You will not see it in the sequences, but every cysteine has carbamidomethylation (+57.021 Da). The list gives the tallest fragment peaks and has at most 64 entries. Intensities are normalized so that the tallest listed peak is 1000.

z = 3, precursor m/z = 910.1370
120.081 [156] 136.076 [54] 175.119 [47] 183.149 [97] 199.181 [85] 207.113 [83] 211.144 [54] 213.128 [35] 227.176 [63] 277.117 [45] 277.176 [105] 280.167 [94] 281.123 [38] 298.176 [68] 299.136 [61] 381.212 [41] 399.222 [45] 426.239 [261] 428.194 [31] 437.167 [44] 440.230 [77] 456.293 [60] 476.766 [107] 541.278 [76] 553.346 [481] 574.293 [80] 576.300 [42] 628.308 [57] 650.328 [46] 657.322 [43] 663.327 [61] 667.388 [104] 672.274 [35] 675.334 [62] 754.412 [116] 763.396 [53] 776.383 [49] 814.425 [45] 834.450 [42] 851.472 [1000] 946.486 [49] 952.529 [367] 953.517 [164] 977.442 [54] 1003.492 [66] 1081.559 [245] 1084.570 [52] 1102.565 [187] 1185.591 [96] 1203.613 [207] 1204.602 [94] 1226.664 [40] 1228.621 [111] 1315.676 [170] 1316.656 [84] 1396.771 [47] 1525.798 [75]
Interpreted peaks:
ion	m/z
y1 +R	175.119
y4 +PLA	456.293
y5 +P	553.346
y5²⁺	277.176
y6 +N	667.388
y7 +S	754.412
y8 +P	851.472
y8²⁺	426.239
y9 +T	952.529
y9²⁺	476.766
y10 +E	1081.559
y10²⁺	541.278
y11 +F	1228.621
y12 +S	1315.676
y14 +PI	1525.798
y14²⁺	763.396
b2 +LL	227.176
b5 +YGE	576.300
b6 +S	663.327
b9 +PWG	1003.492
b10 +V	1102.565
b11 +T	1203.613
y8-NH3	834.450
b11-H2O	1185.591
a2	199.181
internal PI-CO	183.149
internal PI	211.144
internal FE	277.117
internal VTP-H2O	280.167
internal PSN-H2O	281.123
internal VTP	298.176
internal PSN	299.136
internal TPIS	399.222
internal SPWG	428.194
internal YGES	437.167
internal PWGV	440.230
internal PISFET	675.334
imm. F	120.081
imm. Y	136.076
Possible identities:
* LLYGESPWGVTPISFETPSNPPLAR - 99%
Elemental formula: C127H190N30O37 | Theoretical neutral mass: 2727.3908 Da | Explained intensity: 82% | Stretches of unproven order: Y3-E5, P7-G9, P12-I13, P22-A24

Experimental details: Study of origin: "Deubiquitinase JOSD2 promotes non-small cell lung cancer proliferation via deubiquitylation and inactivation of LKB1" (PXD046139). The biological source of the sample is Homo sapiens. Digestion enzyme: trypsin. Fragmentation by HCD; spectra measured on Q Exactive Plus.